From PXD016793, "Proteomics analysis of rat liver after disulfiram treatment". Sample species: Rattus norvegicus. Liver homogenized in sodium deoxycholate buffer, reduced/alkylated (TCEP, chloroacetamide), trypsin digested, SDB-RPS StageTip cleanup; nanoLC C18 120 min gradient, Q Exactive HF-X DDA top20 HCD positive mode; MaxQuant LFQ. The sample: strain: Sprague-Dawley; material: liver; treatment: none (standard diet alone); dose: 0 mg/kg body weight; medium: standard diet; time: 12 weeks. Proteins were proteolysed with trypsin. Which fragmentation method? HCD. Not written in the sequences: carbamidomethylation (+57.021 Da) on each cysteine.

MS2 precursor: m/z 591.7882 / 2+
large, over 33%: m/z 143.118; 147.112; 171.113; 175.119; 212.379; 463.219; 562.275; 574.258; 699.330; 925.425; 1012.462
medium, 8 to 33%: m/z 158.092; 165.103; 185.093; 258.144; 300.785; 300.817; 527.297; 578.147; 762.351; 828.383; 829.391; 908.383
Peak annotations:
* 175.119 = y1 +R
* 562.275 = y4 +NCL
* 699.330 = y5 +H
* 828.383 = y6 +E
* 925.425 = y7 +P
* 463.219 = y7 2+
* 1012.462 = y8 +S
* 171.113 = b2 +VA
* 258.144 = b3 +S
* 158.092 = y1-NH3
* 143.118 = a2
* 185.093 = int SP
* 829.391 = y6 isotope
Hits:
  VASPEHNCLR | 0.99
Mods: only the fixed ones
Monoisotopic mass: 1181.5611 Da
Explained intensity: 68%
Backbone bonds with an ion: 6 of 9
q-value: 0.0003